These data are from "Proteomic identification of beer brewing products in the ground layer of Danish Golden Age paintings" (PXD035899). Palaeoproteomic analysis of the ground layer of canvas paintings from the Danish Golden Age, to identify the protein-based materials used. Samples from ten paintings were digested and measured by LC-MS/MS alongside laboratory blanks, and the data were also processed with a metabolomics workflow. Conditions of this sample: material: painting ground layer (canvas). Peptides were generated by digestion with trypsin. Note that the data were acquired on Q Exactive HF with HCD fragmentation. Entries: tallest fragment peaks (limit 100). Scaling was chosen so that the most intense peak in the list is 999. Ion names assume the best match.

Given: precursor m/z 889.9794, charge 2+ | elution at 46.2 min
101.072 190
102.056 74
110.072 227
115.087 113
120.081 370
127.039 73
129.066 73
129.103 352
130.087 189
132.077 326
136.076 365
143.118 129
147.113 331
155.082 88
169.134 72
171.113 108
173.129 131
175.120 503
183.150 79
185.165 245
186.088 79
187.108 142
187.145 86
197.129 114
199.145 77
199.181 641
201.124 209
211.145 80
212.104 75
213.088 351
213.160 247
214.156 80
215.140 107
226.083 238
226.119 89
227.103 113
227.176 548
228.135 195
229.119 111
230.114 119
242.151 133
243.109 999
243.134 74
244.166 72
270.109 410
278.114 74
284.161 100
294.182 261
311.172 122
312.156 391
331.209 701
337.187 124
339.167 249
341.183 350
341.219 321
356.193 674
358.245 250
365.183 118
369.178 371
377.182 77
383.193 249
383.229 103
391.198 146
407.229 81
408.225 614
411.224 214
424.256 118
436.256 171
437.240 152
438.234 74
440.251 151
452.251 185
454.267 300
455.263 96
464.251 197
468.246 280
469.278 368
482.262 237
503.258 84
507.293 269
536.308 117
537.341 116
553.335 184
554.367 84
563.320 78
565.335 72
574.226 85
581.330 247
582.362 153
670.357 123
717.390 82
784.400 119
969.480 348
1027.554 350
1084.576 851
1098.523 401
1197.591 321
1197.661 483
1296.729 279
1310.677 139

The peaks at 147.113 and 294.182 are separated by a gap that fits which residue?
Gap of 147.069 observed, consistent with residue mass 147.068 for phenylalanine (F).

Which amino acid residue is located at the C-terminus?
Lysine (K).

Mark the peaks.
y1: 147.11
y2: 294.18
y3: 408.23
y4: 507.29
y5: 670.36
y6: 784.40
y8: 969.48
y9: 1098.52
y10: 1197.59
y11: 1310.68
b2: 227.18
b3: 341.22
b4: 469.28
b5: 582.36
y1-H2O: 129.10
y1-NH3: 130.09
y3-NH3: 391.20
b4-NH3: 452.25
b5-NH3: 565.34
a2: 199.18
a5: 554.37
int LNQ: 356.19
int NYV: 377.18
int NQLV: 455.26
imm. Q: 101.07
imm. E: 102.06
imm. F: 120.08
imm. Y: 136.08

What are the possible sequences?
LLNQLVEGQNYVNFK - 99%

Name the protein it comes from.
beta-amylase (BMY1, M1MQ51, Triticum aestivum), residues 37 to 51.